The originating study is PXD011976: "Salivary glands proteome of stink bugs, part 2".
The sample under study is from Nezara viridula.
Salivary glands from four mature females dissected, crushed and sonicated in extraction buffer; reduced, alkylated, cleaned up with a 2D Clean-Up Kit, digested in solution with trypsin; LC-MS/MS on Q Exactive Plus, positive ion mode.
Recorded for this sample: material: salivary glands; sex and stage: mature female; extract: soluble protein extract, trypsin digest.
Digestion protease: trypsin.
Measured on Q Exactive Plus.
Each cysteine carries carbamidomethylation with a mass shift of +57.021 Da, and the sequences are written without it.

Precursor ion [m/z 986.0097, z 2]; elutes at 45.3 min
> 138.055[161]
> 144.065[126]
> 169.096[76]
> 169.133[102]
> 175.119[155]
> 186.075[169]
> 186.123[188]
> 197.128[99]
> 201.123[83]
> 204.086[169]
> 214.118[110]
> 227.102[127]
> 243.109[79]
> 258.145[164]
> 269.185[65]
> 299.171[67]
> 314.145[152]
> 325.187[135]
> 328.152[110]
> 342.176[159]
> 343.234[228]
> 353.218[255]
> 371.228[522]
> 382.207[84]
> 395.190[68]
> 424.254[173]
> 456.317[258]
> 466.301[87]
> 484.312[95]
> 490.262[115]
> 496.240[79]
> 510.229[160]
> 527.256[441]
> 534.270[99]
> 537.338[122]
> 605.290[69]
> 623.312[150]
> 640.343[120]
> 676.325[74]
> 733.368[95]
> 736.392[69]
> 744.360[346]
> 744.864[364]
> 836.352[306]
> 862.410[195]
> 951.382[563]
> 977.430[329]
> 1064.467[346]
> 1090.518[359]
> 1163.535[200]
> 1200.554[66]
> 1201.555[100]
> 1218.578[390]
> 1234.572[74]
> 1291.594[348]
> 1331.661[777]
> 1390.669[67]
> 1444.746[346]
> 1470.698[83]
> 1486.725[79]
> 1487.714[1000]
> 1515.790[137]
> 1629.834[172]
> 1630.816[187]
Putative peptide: NVQNAILQIDEAQMLDR, probability 90%
Elemental formula: C82H139N25O29S
Precursor error: +8.0 ppm
Cleavages seen: 12 of 16
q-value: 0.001
From protein: Ig-like domain-containing protein (NEZAVI_LOCUS4854, A0A9P0EFS7)
Location: 182-198
Precursor neutral mass: 1970.005 Da
Annotation: [(175.119, "y1+"), (534.270, "y4+"), (733.368, "y6+"), (862.410, "y7+"), (977.430, "y8+"), (1090.518, "y9+"), (1218.578, "y10+"), (1331.661, "y11+"), (1444.746, "y12+"), (1515.790, "y13+"), (1629.834, "y14+"), (214.118, "b2+"), (342.176, "b3+"), (527.256, "b5+"), (640.343, "b6+"), (1200.554, "y10-H2O+"), (1201.555, "y10-NH3+"), (510.229, "b5-NH3+"), (623.312, "b6-NH3+"), (736.392, "b7-NH3+"), (186.123, "a2+"), (299.171, "int(NAI)"), (314.145, "int(QNA)")]